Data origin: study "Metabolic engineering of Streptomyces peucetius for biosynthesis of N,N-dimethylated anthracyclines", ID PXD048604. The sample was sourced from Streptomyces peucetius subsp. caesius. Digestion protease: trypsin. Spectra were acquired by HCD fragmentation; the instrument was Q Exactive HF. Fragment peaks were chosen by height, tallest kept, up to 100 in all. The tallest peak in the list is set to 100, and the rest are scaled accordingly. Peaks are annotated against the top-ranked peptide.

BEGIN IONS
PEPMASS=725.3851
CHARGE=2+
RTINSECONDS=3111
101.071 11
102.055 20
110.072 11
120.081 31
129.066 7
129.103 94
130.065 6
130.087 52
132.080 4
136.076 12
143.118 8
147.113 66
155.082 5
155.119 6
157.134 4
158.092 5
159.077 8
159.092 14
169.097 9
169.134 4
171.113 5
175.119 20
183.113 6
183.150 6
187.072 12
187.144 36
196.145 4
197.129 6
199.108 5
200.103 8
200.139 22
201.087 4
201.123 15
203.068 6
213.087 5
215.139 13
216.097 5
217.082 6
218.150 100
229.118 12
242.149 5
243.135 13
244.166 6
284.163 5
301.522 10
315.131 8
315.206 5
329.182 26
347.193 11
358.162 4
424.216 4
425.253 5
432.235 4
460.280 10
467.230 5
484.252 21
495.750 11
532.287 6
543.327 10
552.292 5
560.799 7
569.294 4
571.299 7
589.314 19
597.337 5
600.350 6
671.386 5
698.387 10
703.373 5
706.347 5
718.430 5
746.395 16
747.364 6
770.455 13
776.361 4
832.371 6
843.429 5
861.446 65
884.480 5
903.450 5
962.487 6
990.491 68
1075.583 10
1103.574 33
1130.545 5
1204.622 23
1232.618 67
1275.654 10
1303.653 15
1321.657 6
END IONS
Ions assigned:
y(2)	218.150
y(1)-H2O	129.103
b(8)	990.491
b(10)	1232.618
y(1)	147.113
b(7)	861.446
y(1)-NH3	130.087
a(2)	187.144
b(9)	1103.574
imm F	120.081
y(3)-H2O	329.182
a(10)	1204.622
y(2)-H2O	200.139
imm E	102.055
y(5)	589.314
b(11)	1303.653
y(2)-NH3	201.123
b(2)	215.139
EL internal	243.135
ID internal	229.118
b(8)++	495.750
y(3)	347.193
y(4)	460.280
a(9)	1075.583
a(11)	1275.654
y(9)++	560.799
b(2)-H2O	197.129
IDRF internal	532.287
b(9)++	552.292
b(7)-H2O	843.429
EA internal	201.087
LDE internal	358.162
Sequences that fit:
1. TIDRFLDELEAK (0.99)
Molecular formula: C64H104N16O22; Monoisotopic mass: 1448.7511 Da; Mass error: +3.1 ppm; Intensity explained: 68%; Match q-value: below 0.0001; Observed mass: 1448.756 Da; Residues the ladder does not order: T1-I2, R4-D7